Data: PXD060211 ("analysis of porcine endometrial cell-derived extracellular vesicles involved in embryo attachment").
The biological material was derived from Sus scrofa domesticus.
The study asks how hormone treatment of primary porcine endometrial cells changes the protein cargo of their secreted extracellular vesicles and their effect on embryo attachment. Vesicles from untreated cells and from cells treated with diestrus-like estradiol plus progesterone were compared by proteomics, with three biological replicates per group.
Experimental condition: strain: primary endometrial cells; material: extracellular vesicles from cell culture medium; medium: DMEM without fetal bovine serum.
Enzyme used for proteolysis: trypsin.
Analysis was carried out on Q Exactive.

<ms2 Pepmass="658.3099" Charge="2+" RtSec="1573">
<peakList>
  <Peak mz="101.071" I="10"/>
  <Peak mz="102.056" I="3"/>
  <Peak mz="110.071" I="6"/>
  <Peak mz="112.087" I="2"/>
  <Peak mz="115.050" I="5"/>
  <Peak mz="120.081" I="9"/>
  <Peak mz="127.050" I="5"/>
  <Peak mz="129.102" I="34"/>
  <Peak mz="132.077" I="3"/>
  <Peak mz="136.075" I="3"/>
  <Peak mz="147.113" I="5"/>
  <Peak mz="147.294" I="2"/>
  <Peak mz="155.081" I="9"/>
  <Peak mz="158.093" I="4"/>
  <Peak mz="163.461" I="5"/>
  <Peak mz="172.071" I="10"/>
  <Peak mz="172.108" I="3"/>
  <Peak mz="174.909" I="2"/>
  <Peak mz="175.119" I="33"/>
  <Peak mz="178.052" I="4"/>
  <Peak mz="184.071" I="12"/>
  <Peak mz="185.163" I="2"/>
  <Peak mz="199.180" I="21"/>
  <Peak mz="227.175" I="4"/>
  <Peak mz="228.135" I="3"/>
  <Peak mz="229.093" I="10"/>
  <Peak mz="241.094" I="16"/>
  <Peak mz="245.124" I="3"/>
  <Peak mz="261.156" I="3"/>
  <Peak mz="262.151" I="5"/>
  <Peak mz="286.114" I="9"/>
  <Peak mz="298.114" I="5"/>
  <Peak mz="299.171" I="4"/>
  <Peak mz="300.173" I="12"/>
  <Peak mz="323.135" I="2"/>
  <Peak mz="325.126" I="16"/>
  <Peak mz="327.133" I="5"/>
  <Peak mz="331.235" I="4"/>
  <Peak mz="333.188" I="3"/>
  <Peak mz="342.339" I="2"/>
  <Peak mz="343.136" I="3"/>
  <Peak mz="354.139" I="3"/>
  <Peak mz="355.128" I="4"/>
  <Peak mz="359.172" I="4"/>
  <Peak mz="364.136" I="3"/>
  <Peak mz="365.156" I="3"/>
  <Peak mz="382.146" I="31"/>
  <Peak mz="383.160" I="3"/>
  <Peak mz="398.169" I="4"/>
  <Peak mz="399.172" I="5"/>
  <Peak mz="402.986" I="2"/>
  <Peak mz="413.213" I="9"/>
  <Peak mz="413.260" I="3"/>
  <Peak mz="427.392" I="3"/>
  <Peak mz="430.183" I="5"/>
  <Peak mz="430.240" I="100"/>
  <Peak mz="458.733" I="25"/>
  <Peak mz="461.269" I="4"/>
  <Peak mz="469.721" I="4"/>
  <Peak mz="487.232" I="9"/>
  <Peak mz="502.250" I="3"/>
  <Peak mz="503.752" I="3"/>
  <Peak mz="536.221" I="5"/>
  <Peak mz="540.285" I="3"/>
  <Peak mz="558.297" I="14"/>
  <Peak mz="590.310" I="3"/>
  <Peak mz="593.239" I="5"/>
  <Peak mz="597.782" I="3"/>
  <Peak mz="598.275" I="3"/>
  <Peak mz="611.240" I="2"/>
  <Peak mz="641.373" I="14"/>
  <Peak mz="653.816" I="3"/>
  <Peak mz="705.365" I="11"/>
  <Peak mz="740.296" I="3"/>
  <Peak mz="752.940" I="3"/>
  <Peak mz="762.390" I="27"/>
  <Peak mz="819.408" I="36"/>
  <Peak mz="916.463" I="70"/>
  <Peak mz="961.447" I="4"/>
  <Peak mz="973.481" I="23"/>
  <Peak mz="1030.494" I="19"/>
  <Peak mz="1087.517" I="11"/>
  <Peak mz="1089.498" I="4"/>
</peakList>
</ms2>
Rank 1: GGGGGGGPGGFQPASR
Probability: 99%
Mods: none
Elemental formula: C54H82N20O19
Monoisotopic mass: 1314.6065 Da
Mass error: -1.0 ppm
Share of listed intensity explained: 67%
Cleavages seen: 14 of 15
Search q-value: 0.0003
Precursor neutral mass: 1314.605 Da
Explained peaks: 101.071 (Imm-Q) | 112.087 (Imm-R-NH3) | 115.050 (b_2) | 120.081 (Imm-F) | 155.081 (internal GP) | 158.093 (y_1-NH3) | 172.071 (b_3) | 175.119 (y_1) | 229.093 (b_4) | 245.124 (y_2-NH3) | 262.151 (y_2) | 286.114 (b_5) | 325.126 (b_6-H2O) | 333.188 (y_3) | 343.136 (b_6) | 359.172 (internal PGGF) | 382.146 (b_7-H2O) | 413.213 (y_4-NH3) | 430.240 (y_4) | 458.733 (y_9²⁺) | 487.232 (internal PGGFQ) | 536.221 (b_9-H2O) | 540.285 (y_5-H2O) | 558.297 (y_5) | 593.239 (b_10-H2O) | 705.365 (y_6) | 762.390 (y_7) | 819.408 (y_8) | 916.463 (y_9) | 973.481 (y_10) | 1030.494 (y_11) | 1087.517 (y_12)